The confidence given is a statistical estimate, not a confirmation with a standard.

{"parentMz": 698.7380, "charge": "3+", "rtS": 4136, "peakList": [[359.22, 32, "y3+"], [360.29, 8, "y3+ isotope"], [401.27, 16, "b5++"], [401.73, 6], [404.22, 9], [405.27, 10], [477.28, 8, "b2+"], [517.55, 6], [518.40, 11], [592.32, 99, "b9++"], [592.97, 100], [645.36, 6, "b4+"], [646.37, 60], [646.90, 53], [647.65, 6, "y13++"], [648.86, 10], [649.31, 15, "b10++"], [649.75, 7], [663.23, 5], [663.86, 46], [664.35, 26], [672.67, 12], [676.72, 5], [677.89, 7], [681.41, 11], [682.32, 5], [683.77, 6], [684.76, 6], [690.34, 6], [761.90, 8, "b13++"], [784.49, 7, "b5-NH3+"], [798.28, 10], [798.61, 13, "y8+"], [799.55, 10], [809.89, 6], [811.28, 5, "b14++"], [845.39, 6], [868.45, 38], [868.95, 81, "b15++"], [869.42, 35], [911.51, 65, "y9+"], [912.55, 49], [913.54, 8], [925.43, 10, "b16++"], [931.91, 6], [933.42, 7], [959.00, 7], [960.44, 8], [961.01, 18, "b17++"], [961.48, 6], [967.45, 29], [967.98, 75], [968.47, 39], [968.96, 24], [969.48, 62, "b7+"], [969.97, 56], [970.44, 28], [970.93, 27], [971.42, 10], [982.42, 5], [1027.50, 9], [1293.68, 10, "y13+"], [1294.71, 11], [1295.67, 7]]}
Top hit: (+304.21)-TAPARPAVDLPGAVDLAR
Confidence in the match: confident
Modifications: a TMTpro tag on the N-terminus
Intensity explained: 34%
Bonds covered: 11 of 17
Species: Streptomyces formicae

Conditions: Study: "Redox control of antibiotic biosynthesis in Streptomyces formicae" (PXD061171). The sample is from Streptomyces formicae. Sample details: material: whole-cell biomass; medium: SFM agar; time: 5 days growth. The proteins were cleaved with trypsin. Instrument used: Orbitrap Eclipse. Fragmentation used: CID. Fragment m/z values are accurate only to about 0.5.